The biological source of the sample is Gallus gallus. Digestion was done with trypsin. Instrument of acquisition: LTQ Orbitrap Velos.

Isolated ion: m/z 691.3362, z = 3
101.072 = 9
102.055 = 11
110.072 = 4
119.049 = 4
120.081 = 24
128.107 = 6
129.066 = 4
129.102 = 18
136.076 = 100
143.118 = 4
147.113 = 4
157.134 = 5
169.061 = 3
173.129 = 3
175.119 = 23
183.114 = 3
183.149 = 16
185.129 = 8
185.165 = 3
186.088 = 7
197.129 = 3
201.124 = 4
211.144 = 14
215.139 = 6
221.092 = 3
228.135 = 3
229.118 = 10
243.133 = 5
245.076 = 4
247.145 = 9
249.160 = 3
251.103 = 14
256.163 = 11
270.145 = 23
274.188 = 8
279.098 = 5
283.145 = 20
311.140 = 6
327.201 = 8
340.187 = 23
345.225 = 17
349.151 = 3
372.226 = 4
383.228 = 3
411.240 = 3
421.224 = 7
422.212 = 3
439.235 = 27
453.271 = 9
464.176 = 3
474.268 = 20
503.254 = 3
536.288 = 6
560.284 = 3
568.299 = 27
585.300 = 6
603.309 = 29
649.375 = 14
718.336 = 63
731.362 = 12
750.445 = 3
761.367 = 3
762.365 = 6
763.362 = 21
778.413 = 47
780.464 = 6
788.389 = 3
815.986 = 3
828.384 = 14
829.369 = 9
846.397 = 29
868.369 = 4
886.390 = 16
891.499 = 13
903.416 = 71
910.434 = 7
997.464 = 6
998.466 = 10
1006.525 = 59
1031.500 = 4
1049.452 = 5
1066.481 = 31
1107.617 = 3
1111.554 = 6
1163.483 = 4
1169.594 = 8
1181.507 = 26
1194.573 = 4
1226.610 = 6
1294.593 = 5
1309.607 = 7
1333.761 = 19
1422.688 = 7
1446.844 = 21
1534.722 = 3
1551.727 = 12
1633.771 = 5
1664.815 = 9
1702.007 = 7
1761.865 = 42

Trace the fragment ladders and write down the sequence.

The precursor's neutral mass is 2070.987 Da, given m/z 691.3362 and charge 3+.

Beginning at water plus a proton (19.018), read the y ions from the C-terminus:
y1 175.119: +156.101 = R
y2 274.188: +99.069 = V
y3 345.225: +71.037 = A
y4 474.268: +129.043 = E
y5 603.309: +129.041 = E
y6 718.336: +115.027 = D
y7 846.397: +128.061 = Q
y8 903.416: +57.019 = G
y9 1066.481: +163.065 = Y
y10 1181.507: +115.026 = D
y11 1294.593: +113.086 = L/I
y 1633.771: +339.178 = an unresolved gap
Intact peptide (MH+) less the final y ion: 438.22 = an unresolved gap

Series: b; read from: N-terminus; start: a proton (1.007):
b 439.235: +438.228 = an unresolved gap
b 536.288: +97.053 = P
b 649.375: +113.087 = L/I
b 778.413: +129.038 = E
b 891.499: +113.086 = L/I
b 1006.525: +115.026 = D
b 1169.594: +163.069 = Y
b 1226.610: +57.016 = G

Result: {438.228}PLELDYGQDEEAVR, incomplete where a mass is shown. Mass does not tell L from I, so L stands for either.

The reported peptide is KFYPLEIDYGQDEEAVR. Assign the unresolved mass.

KFY accounts for the 438.228 gap (calc. 438.227).
Whole peptide: calculated 2070.990 Da, measured 2070.987.

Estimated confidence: 99%
Ions assigned:
Imm-Q: 101.07
Imm-E: 102.06
Imm-F: 120.08
Imm-Y: 136.08
y1: 175.12
int(PL-28): 183.15
int(GQ): 186.09
int(ID-28): 201.12
int(PL): 211.14
int(LE-28): 215.14
int(YG): 221.09
int(ID): 229.12
int(LE): 243.13
int(DE): 245.08
int(DY-28): 251.10
y2: 274.19
int(DY): 279.10
int(FY-28): 283.15
int(FY): 311.14
int(PLE): 340.19
y3: 345.23
int(YGQ): 349.15
a3: 411.24
b3-18: 421.22
b3-17: 422.21
b3: 439.24
int(PLEI): 453.27
int(DYGQ): 464.18
y4: 474.27
int(YPLE): 503.25
b4: 536.29
int(PLEID): 568.30
b9(2+): 585.30
y5: 603.31
b5: 649.38
y6: 718.34
int(PLEIDY): 731.36
b6: 778.41
y7-18: 828.38
y7-17: 829.37
y7: 846.40
y8-17: 886.39
b7: 891.50
y8: 903.42
b8: 1006.53
y9-17: 1049.45
y9: 1066.48
b9: 1169.59
y10: 1181.51
b10: 1226.61
y11: 1294.59
y14: 1633.77